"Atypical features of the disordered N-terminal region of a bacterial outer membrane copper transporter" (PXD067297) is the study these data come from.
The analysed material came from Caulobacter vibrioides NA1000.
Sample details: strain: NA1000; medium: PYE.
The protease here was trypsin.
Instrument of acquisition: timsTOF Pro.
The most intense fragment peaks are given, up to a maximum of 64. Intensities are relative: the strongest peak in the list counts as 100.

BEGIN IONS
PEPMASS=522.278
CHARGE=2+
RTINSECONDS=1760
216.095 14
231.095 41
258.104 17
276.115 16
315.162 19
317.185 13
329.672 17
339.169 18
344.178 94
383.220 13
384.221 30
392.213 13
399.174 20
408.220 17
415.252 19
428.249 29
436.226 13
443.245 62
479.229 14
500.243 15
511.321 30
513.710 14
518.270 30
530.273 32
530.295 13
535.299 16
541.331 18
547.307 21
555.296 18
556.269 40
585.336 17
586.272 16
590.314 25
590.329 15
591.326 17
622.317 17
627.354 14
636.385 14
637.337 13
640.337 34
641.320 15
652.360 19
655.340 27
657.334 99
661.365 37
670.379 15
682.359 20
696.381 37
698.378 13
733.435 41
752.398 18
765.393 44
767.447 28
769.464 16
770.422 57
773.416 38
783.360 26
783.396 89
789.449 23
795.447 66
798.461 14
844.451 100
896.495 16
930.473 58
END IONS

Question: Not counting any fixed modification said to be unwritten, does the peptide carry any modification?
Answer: Modifications to report: none.

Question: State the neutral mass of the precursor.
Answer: First m/z − 1.00728, then × 2: 1042.541 Da.

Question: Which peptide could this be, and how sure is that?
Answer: LFQVHAVTE (confident)

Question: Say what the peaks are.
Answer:
231.095	y2-H2O
436.226	int. QVHA
556.269	y5
655.340	y6
696.381	b6
765.393	y7-H2O
783.396	y7
795.447	b7
896.495	b8

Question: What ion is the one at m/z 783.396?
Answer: For m/z 783.396, the assignment is y7: the last 7 residues (QVHAVTE), charge 1+.